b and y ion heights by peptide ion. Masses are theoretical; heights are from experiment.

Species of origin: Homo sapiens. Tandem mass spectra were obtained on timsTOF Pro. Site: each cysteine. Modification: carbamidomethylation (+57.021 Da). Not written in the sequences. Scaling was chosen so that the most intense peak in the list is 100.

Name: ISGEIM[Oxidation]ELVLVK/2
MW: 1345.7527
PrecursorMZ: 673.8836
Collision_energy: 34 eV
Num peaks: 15
201.12 54 b2
246.18 76 y2
258.14 46 b3
359.27 25 y3
387.19 40 b4
458.33 50 y4
500.27 43 b5
571.42 63 y5
647.31 64 b6
700.46 24 y6
847.50 100 y7
960.58 10 y8
988.50 48 b9
1146.64 62 y10
1233.68 26 y11

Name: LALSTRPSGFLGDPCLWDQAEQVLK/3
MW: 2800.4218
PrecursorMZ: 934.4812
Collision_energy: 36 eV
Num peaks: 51
260.20 40 y2
298.21 21 b3
359.27 38 y3
385.24 31 b4
408.23 62 y7++
486.29 15 b5
487.32 100 y4
515.79 51 b10++
558.79 29 y9++
572.33 33 b11++
615.33 41 y10++
616.37 25 y5
642.39 29 b6
658.35 50 b13++
687.40 45 y6
695.35 46 y11++
706.88 21 b14++
739.45 41 b7
743.87 99 y12++
786.90 48 b15++
801.39 51 y13++
815.46 38 y7
826.48 36 b8
829.90 36 y14++
843.44 73 b16++
883.50 27 b9
886.44 54 y15++
930.49 41 y8
936.48 37 b17++
988.48 33 y17++
993.99 37 b18++
1030.57 27 b10
1058.02 24 b19++
1080.53 33 y19++
1093.54 32 b20++
1116.57 44 y9
1143.65 12 b11
1158.06 55 b21++
1158.58 12 y20++
1200.67 6 b12
1209.10 38 y21++
1222.09 6 b22++
1229.65 29 y10
1252.62 33 y22++
1271.62 24 b23++
1309.16 35 y23++
1315.70 18 b13
1328.17 51 b24++
1389.68 35 y11
1486.74 7 y12
1658.78 29 y14

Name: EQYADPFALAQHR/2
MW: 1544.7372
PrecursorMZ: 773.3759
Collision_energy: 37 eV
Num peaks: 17
258.11 40 b2
312.18 42 y2
421.17 72 b3
492.21 25 b4
511.27 76 y4
607.24 41 b5
624.36 55 y5
695.39 45 y6
704.29 14 b6
842.46 32 y7
851.36 13 b7
922.39 16 b8
939.52 100 y8
1054.54 62 y9
1125.58 17 y10
1288.64 14 y11
1416.70 33 y12

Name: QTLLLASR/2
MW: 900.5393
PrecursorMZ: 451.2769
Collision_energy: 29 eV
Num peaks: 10
230.11 14 b2
262.15 17 y2
333.19 66 y3
343.20 15 b3
446.27 100 y4
559.36 82 y5
569.37 12 b5
672.44 34 y6
727.43 6 b7
773.49 18 y7

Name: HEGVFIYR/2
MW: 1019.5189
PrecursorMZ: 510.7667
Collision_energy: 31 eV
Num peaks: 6
267.11 57 b2
451.27 55 y3
598.33 90 y4
683.35 12 b6
754.42 100 y6
883.47 68 y7

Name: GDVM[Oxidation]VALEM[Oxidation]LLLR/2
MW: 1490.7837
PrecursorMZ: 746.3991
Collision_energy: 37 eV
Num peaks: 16
272.12 79 b3
288.20 75 y2
401.29 43 y3
419.16 85 b4
514.37 29 y4
518.23 67 b5
589.27 57 b6
661.41 42 y5
702.35 83 b7
790.45 62 y6
903.53 21 y7
974.57 100 y8
1073.64 26 y9
1204.60 49 b11
1220.67 13 y10
1319.74 46 y11